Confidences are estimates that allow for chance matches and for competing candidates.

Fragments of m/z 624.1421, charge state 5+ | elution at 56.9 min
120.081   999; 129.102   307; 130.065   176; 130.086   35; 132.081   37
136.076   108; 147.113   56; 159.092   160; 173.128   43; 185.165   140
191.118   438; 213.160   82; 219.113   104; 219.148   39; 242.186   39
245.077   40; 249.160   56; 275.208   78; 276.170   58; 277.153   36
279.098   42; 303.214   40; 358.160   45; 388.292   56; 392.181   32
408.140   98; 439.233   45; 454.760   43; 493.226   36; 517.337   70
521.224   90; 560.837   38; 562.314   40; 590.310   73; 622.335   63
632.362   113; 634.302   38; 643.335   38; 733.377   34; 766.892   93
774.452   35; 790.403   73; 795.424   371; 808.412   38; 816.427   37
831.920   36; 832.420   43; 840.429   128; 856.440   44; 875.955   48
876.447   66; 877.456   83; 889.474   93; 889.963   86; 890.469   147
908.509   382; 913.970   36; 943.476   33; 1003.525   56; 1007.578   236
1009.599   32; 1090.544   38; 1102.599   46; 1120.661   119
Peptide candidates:
#1 AFFKGAWSNVLRGMGGAFVLVLYDEIKK (0.50)
#2 AFFKGAWSNVLRGMGGAFVLVLYDELKK (0.50)
Leucine and isoleucine cannot be told apart here.
Neutral mass: 3115.674 Da
What each peak is for the leading candidate: 147.113 is y1, 275.208 is y2, 388.292 is y3, 517.337 is y4, 632.362 is y5, 795.424 is y6, 908.509 is y7, 454.760 is y7^2, 1007.578 is y8, 1120.661 is y9, 560.837 is y9^2, 219.113 is b2, 622.335 is b6, 808.412 is b7, 840.429 is b16^2, 129.102 is y1-18, 130.086 is y1-17, 790.403 is b7-18, 1090.544 is b10-18, 831.920 is b16-17^2, 191.118 is a2, 185.165 is int(VL-28), 213.160 is int(VL), 242.186 is int(IK), 245.077 is int(DE), 249.160 is int(LY-28), 276.170 is int(FK), 277.153 is int(LY), 279.098 is int(YD), 358.160 is int(DEI), 392.181 is int(LYD), 408.140 is int(YDE), 521.224 is int(LYDE), 120.081 is Imm-F, 136.076 is Imm-Y, 159.092 is Imm-W, 832.420 is b16-17^2+i

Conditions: Sampled organism(s): Homo sapiens. Digestion protease: trypsin. Acquired with HCD fragmentation.